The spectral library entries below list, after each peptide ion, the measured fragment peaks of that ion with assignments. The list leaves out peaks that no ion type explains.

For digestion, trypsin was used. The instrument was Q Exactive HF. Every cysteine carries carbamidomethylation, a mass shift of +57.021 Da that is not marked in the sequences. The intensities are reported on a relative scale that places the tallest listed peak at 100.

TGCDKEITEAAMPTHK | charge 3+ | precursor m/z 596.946
129.102	100	y1-H2O+
130.086	30	y1-NH3+
131.082	16	a2+
133.042	21	C(cam) immonium
141.065	11	b2-H2O+
147.112	45	y1+
159.076	32	b2+
266.159	10	y2-H2O+
284.169	27	y2+
464.259	19	y4-H2O+
482.272	74	y4+
562.228	8	b5+
613.306	21	y5+
673.250	9	b6-H2O+
684.340	24	y6+
691.264	27	b6+
755.384	36	y7+
804.345	23	b7+
884.417	18	y8+
905.404	10	b8+
Estimated probability: 99%

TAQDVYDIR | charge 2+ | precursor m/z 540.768
84.045	17	Q-NH3 immonium
86.097	100	L/I immonium
101.071	27	Q immonium
136.076	69	Y immonium
145.097	30	a2+
158.093	4	y1-NH3+
173.092	12	b2+
175.119	17	y1+
288.203	46	y2+
403.229	3	y3+
566.291	10	y4+
665.365	11	y5+
780.394	15	y6+
908.443	7	y7+
Estimated probability: 99%